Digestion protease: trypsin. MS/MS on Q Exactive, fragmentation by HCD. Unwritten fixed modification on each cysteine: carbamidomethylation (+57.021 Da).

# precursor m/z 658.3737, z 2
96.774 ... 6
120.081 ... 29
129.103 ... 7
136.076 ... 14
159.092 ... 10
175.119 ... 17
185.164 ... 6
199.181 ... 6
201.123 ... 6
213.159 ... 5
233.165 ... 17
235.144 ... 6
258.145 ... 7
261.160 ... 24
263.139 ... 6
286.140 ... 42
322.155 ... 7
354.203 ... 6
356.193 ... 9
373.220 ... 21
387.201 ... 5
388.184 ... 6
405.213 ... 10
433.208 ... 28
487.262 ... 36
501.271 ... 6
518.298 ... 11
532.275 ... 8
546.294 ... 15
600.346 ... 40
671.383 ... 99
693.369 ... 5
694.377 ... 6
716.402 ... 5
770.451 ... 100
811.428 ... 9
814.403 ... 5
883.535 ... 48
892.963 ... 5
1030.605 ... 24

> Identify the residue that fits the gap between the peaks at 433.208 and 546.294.
The residue matching the gap of 113.086 is leucine or isoleucine (L/I), residue mass 113.084.

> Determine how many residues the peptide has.
12 residues long.

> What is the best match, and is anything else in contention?
#1 GDIFLVALNPTR (99%)

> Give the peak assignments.
imm(F) = 120.08, y1 = 175.12, LV-28 internal = 185.16, LV internal = 213.16, IF-28 internal = 233.17, a3 = 258.15, IF internal = 261.16, b3 = 286.14, y3-17 = 356.19, y3 = 373.22, a4 = 405.21, b4 = 433.21, y4 = 487.26, a5 = 518.30, b5 = 546.29, y5 = 600.35, y6 = 671.38, b7 = 716.40, y7 = 770.45, y8 = 883.54, y9 = 1030.61

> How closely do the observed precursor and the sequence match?
m/z (calc) = 658.3721; error = +2.5 ppm.

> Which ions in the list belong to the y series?
y1, y3, y4, y5, y6, y7, y8 and y9.

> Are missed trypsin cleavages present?
There are none.